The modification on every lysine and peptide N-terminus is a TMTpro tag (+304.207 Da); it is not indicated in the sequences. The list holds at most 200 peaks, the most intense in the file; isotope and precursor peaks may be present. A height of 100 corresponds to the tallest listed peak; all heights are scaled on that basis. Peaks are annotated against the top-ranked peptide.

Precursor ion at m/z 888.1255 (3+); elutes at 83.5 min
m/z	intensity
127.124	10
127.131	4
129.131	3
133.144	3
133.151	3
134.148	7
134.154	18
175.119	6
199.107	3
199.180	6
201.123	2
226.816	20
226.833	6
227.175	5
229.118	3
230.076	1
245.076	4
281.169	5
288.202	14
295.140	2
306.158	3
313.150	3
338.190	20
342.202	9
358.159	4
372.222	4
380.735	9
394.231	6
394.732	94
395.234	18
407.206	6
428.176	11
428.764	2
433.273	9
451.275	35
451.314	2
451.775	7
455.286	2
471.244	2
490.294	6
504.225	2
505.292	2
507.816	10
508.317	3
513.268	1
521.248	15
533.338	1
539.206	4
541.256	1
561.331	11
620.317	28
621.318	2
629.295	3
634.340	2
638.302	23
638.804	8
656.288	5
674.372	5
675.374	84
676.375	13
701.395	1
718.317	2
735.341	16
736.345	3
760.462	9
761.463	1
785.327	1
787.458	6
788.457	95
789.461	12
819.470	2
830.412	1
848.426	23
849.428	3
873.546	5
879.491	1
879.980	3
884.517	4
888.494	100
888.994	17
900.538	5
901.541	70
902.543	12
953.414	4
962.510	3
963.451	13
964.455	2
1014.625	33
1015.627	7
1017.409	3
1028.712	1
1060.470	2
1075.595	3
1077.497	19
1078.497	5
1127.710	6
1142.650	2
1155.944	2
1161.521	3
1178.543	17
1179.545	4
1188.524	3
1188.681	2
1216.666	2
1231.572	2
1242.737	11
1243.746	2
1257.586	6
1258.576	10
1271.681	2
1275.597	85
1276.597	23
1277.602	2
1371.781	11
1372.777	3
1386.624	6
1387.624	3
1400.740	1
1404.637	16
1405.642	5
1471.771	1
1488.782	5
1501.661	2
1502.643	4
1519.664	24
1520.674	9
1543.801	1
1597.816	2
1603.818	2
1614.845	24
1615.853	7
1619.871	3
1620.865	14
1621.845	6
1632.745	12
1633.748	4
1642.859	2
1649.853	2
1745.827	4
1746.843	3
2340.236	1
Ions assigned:
175.119  y1 +R
306.158  y2 +M
407.206  y3 +T
521.248  y4 +N
620.317  y5 +V
735.341  y6 +D
848.426  y7 +L
963.451  y8 +D
1077.497  y9 +N
1178.543  y10 +T
433.273  b1 +Q
490.294  b2 +G
561.331  b3 +A
675.374  b4 +N
788.457  b5 +L
901.541  b6 +L
1014.625  b7 +L
1127.710  b8 +L
1242.737  b9 +D
1371.781  b10 +E
504.225  y4-NH3
718.317  y6-NH3
830.412  y7-H2O
1060.470  y9-NH3
1161.521  y10-NH3
884.517  b6-NH3
533.338  a3
760.462  a5
873.546  a6
199.180  int(LL-CO)
201.123  int(LD-CO)
227.175  int(LL)
229.118  int(LD)
230.076  int(ND)
245.076  int(DE)
342.202  int(LLD)
358.159  int(LDE)
455.286  int(LLLD)
471.244  int(LLDE)
127.124  tag reporter
127.131  tag reporter
129.131  tag reporter
133.144  tag reporter
133.151  tag reporter
134.148  tag reporter
134.154  tag reporter
621.318  y5 13C
676.375  b4 13C
736.345  y6 13C
761.463  a5 13C
789.461  b5 13C
849.428  y7 13C
902.543  b6 13C
964.455  y8 13C
1015.627  b7 13C
1078.497  y9 13C
1179.545  y10 13C
1243.746  b9 13C
1372.777  b10 13C
Sequence: QGANLLLLDEP(ox)TNDLDVNTMR [99%]
PTMs: oxidation on P11; Calculated mass: 2661.3604 Da; Error: -2.2 ppm; Matched intensity: 46%; Backbone bonds with an ion: 20 of 20; Source protein: Energy-dependent translational throttle protein EttA (ettA, Q6MNC7); Taxon: Bdellovibrio bacteriovorus; Neutral mass: 2661.355 Da; Stretches of unproven order: none
Further peaks fit a co-eluting peptide: AEETLNLIANDIR (2+), giving y2 288.202, b2 505.292, b3 634.340, y6 701.395, b6 962.510, b7 1075.595, y10 1142.650, b8 1188.681, y12 1400.740, b11 1488.782

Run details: Species sampled: Bdellovibrio bacteriovorus HD100. Sample conditions: strain: HD100 and K-12 MG1655; material: cell pellet; genotype: wild type; medium: Ca/HEPES buffer. Proteolytic enzyme: trypsin. Instrument: Orbitrap Fusion Lumos.